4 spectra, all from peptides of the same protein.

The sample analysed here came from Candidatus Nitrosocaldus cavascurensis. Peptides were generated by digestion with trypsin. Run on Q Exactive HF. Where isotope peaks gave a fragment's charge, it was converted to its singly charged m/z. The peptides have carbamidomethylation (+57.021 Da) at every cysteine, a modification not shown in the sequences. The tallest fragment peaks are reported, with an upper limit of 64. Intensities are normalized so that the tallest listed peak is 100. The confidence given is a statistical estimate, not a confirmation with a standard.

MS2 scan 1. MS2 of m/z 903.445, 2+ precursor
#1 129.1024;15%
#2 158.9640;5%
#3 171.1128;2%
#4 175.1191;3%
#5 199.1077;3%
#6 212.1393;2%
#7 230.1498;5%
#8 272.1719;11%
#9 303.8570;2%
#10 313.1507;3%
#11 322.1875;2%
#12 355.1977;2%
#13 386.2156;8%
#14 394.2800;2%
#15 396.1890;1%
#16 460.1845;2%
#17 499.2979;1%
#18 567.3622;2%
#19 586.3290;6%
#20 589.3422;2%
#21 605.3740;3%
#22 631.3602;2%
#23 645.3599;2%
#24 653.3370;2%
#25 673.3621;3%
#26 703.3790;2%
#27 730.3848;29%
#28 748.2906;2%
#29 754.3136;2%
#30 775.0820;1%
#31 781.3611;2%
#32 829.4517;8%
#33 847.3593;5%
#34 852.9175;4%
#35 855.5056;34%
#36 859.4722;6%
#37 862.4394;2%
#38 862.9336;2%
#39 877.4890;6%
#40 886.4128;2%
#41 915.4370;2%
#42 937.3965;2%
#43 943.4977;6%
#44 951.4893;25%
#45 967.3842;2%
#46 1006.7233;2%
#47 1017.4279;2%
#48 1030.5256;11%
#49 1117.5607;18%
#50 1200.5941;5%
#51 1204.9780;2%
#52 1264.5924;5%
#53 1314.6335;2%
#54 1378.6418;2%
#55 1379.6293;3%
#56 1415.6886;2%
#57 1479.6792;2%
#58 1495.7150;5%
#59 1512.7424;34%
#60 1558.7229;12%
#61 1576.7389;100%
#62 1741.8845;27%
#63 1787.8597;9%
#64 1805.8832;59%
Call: TKPTNM[Oxidation]SSNVGSSINPR - confident, 99%
Matched peaks:
171.1128	int. PT-CO
175.1191	y(1)
199.1077	int. PT
212.1393	b(2)-H2O
230.1498	b(2)
272.1719	y(2)
313.1507	int. PTN
386.2156	y(3)
460.1845	int. PTNM[Oxidation]
499.2979	y(4)
586.3290	y(5)
673.3621	y(6)
730.3848	y(7)
829.4517	y(8)
852.9175	y(16)++
943.4977	y(9)
1030.5256	y(10)
1117.5607	y(11)
1200.5941	y(12)-CH4SO
1264.5924	y(12)
1314.6335	y(13)-CH4SO
1378.6418	y(13)
1415.6886	y(14)-CH4SO
1479.6792	y(14)
1512.7424	y(15)-CH4SO
1558.7229	y(15)-H2O
1576.7389	y(15)
1805.8832	p

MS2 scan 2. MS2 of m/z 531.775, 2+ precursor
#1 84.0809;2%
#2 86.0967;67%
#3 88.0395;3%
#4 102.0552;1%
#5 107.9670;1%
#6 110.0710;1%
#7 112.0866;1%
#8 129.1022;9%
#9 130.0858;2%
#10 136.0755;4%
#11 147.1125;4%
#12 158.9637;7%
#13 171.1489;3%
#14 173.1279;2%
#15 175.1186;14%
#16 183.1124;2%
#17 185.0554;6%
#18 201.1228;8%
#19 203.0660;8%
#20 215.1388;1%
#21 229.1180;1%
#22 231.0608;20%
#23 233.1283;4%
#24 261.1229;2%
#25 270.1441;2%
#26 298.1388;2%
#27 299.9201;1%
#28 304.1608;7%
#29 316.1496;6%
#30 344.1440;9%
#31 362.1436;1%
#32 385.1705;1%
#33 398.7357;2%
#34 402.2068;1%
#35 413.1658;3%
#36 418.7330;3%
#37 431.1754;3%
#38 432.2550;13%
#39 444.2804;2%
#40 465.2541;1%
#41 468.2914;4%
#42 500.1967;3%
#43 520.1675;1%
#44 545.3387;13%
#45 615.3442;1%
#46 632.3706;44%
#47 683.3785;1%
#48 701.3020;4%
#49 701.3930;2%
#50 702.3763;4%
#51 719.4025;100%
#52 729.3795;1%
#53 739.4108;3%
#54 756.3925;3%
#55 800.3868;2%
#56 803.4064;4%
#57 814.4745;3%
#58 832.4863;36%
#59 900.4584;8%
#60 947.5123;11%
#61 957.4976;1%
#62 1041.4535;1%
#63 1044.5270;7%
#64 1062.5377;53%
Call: DDLSSIKER - confident, 99%
Matched peaks:
84.0809	immonium K-NH3
86.0967	immonium L/I
88.0395	a(1)
102.0552	immonium E
112.0866	immonium R-NH3
173.1279	int. LS-CO
175.1186	y(1)
183.1124	int. LS-H2O
201.1228	int. LS
203.0660	a(2)
229.1180	int. DL
231.0608	b(2)
304.1608	y(2)
316.1496	a(3)
344.1440	b(3)
413.1658	b(4)-H2O
431.1754	b(4)
432.2550	y(3)
465.2541	y(8)-H2O++
500.1967	b(5)-H2O
545.3387	y(4)
615.3442	y(5)-NH3
632.3706	y(5)
701.3930	y(6)-H2O
702.3763	y(6)-NH3
719.4025	y(6)
814.4745	y(7)-H2O
832.4863	y(7)
947.5123	y(8)
1062.5377	p

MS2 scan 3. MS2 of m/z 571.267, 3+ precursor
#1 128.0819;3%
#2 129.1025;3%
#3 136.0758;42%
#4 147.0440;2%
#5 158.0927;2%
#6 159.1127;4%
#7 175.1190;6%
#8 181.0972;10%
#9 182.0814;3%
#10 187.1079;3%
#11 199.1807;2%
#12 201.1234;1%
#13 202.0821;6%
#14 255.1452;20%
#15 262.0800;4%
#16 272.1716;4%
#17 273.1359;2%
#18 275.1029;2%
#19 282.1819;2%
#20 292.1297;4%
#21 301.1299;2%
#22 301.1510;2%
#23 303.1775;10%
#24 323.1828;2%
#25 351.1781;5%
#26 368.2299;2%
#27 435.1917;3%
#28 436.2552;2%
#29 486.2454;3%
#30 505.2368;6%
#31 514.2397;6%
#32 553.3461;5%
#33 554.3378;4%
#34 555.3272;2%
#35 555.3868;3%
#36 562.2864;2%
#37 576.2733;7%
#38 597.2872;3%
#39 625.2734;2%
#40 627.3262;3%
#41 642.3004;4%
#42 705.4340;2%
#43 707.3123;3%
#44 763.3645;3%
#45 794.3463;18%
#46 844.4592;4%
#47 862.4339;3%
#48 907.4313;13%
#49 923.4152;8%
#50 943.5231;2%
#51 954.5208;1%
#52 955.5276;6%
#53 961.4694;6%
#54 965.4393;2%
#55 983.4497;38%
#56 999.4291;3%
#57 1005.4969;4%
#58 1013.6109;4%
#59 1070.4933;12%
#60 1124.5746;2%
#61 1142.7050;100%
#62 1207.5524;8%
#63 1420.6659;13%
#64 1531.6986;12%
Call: YQGGVHYISMASDGAR - confident, 99%
Matched peaks:
136.0758	immonium Y
158.0927	y(1)-NH3
175.1190	y(1)
275.1029	b(2)-NH3
292.1297	b(2)
303.1775	y(3)
351.1781	int. GGVH
505.2368	b(5)
576.2733	y(6)
625.2734	b(6)-NH3
642.3004	b(6)
707.3123	y(7)
794.3463	y(8)
907.4313	y(9)
1070.4933	y(10)
1207.5524	b(11)
1420.6659	y(14)
1531.6986	y(15)-NH3

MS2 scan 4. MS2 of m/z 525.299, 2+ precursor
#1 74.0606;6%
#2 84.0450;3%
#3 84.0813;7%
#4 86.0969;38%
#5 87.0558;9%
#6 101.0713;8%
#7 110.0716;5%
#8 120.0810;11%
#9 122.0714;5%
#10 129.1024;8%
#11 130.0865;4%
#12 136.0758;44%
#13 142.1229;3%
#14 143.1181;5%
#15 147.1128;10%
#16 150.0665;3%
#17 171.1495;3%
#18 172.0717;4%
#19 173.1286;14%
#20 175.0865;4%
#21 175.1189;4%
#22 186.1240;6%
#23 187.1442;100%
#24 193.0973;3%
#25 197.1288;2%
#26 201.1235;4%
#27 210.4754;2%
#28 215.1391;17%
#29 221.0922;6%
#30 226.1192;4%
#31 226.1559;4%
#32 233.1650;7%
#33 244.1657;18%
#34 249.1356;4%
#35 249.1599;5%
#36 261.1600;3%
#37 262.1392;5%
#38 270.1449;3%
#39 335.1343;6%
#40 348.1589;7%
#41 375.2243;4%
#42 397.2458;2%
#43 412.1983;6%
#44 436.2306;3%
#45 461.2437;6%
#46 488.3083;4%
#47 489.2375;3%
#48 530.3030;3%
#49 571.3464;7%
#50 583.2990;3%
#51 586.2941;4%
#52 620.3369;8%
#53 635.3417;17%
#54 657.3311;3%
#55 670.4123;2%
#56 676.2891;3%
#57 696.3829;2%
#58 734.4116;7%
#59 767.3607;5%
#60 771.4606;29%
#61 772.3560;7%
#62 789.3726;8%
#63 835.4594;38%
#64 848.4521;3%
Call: TITVM[Oxidation]LLDK - confident, 99%
Matched peaks:
74.0606	a(1)
84.0813	immonium K-NH3
86.0969	immonium L/I
129.1024	y(1)-H2O
130.0865	y(1)-NH3
147.1128	y(1)
173.1286	int. TV-CO
187.1442	a(2)
197.1288	b(2)-H2O
201.1235	int. TV
215.1391	b(2)
262.1392	y(2)
348.1589	int. TVM[Oxidation]
375.2243	y(3)
397.2458	b(4)-H2O
461.2437	int. ITVM[Oxidation]
488.3083	y(4)
489.2375	int. M[Oxidation]LLD
571.3464	y(5)-CH4SO
635.3417	y(5)
670.4123	y(6)-CH4SO
734.4116	y(6)
771.4606	y(7)-CH4SO
835.4594	y(7)

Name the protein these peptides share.
Putative adhesin (NCAV_1344, A0A2K5AS86).

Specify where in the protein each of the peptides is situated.
TKPTNMSSNVGSSINPR (210-226), DDLSSIKER (291-299), TITVMLLDK (603-611), YQGGVHYISMASDGAR (867-882).

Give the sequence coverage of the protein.
The peptides include 51 of the 1032 residues of the protein (5%).